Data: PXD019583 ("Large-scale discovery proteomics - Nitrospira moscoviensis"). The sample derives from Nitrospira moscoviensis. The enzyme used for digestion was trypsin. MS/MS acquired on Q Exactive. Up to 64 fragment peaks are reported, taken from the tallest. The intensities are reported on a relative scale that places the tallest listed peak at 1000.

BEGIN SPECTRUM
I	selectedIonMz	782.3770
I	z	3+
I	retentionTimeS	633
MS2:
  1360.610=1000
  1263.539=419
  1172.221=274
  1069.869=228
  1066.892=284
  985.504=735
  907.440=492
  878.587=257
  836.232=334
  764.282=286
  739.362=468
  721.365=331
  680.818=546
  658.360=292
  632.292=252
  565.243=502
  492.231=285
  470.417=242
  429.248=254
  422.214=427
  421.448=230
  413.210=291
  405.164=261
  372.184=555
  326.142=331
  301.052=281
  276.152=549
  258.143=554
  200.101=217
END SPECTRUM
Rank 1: KAASATGAQGAAPGGNGAGETKTDEK
Confidence: 90%
PTMs: none | Chemical formula: C94H157N31O39 | Calculated monoisotopic mass: 2344.1255 Da | Precursor error: -7.0 ppm | Share of listed intensity explained: 63% | Cleavages seen: 9 of 25 | From protein: Chaperone protein DnaK (dnaK, A0A0K2GDF1) | Position in protein: 600-625 | Taxon: Nitrospira moscoviensis
Explained peaks: internal AQ = 200.101 | y2-H2O = 258.143 | y2 = 276.152 | internal PGGN = 326.142 | b10-H2O++ = 413.210 | b10++ = 422.214 | b5 = 429.248 | y4 = 492.231 | y13++ = 632.292 | b8 = 658.360 | y14++ = 680.818 | y6 = 721.365 | b19-H2O++ = 739.362 | y8 = 907.440 | b12 = 985.504 | y14 = 1360.610